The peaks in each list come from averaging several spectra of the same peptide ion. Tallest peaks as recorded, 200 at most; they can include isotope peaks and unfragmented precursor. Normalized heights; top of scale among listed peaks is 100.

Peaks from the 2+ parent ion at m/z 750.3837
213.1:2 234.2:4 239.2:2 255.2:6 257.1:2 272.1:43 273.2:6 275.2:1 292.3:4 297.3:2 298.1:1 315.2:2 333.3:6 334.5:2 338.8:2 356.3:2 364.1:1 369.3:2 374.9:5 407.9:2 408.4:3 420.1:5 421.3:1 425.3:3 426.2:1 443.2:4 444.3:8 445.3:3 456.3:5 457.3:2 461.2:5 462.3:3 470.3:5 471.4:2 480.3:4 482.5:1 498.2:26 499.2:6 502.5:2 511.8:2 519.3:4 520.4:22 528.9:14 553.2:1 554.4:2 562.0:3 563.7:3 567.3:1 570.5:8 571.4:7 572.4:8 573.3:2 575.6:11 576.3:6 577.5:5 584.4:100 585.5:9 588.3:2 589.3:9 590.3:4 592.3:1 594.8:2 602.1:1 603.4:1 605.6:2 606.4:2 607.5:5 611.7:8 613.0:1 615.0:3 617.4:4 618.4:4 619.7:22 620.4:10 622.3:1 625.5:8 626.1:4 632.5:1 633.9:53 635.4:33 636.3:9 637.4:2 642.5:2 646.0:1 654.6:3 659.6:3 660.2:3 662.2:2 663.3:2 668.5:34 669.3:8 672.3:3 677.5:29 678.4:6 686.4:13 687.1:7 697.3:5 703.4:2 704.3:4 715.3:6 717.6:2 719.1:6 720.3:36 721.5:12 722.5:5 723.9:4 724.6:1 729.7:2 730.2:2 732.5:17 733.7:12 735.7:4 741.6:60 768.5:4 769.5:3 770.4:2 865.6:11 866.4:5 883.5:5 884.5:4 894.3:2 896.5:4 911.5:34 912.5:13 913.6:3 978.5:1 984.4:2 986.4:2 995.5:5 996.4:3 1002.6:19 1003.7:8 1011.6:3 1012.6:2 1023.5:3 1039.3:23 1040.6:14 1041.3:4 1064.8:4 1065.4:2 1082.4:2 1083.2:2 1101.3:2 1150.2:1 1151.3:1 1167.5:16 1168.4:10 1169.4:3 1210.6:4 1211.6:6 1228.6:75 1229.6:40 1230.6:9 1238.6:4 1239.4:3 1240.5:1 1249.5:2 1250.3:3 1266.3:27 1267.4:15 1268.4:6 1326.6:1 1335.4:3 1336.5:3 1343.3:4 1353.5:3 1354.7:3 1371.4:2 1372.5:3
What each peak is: y2 234.2, y3 333.3, y4 461.2, y5 589.3, y7 865.6, y8 1002.6, y10 1228.6, b2 272.1, b3 369.3, b4 498.2, b5 635.4, b7 911.5, b8 1039.3, b8++ 520.4, b9 1167.5, b9++ 584.4, b10++ 633.9, b11 1353.5, b11++ 677.5, y3-H2O 315.2, y4-H2O 443.2, y10-H2O 1210.6, y10-NH3 1211.6, b2-NH3 255.2, b4-H2O 480.3, b5-H2O 617.4, b7-NH3 894.3, b10-NH3 1249.5, a4 470.3, p-H2O++ 741.6, b4 isotope 499.2, y5 isotope 590.3, b5 isotope 636.3, y7 isotope 866.4, b7 isotope 912.5, y8 isotope 1003.7, b9 isotope 1168.4, y10 isotope 1229.6, b11 isotope 1354.7
Ranking:
- RDPEHIYQQVSK (confidence 99%)
Mods: none
Calculated monoisotopic mass: 1498.7528 Da
Share of listed intensity explained: 54%
Cleavages seen: 9 of 11
Residues the ladder does not order: R1-D2, I6-Y7

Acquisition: Sample origin: Escherichia coli. Ion dissociation was performed by CID. Low-resolution MS/MS; allow 0.5 m/z on fragment masses.